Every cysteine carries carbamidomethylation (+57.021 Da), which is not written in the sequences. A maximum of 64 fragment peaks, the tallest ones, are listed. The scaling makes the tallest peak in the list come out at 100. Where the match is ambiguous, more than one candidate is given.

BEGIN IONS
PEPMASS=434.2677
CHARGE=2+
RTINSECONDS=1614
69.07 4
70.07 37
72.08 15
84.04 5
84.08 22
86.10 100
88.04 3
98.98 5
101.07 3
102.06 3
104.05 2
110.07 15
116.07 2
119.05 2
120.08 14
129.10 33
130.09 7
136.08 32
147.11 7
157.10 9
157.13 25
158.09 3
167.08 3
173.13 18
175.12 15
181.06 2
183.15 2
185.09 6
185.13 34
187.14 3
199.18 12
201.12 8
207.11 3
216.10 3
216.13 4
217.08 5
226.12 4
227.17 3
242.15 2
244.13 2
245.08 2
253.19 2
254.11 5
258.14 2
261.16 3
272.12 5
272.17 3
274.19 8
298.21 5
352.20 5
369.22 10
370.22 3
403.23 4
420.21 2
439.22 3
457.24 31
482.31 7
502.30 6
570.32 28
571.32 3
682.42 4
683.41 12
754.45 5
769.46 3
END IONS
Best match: IAIISQGR(+10)
Match confidence: 0.99
Mods: a heavy SILAC label on R8; Chemical formula: C31[13C]6H68N8[15N]4O11; Theoretical neutral mass: 866.5213 Da; Error: -0.5 ppm; Explained intensity: 40%; Bonds covered: 6 of 7; Neutral mass: 866.521 Da
Peak identities: 242.15 -> y2, 457.24 -> y4, 570.32 -> y5, 754.45 -> y7, 185.13 -> b2, 298.21 -> b3, 683.41 -> b7, 352.20 -> y3-H2O, 157.13 -> a2, 84.04 -> imm(Q-NH3), 86.10 -> imm(L/I), 101.07 -> imm(Q)

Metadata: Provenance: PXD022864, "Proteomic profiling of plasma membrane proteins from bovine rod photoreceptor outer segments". Species listed for the study: Bos taurus and Mus musculus. Proteins were subjected to digestion with trypsin. Instrument: Q Exactive HF, HCD.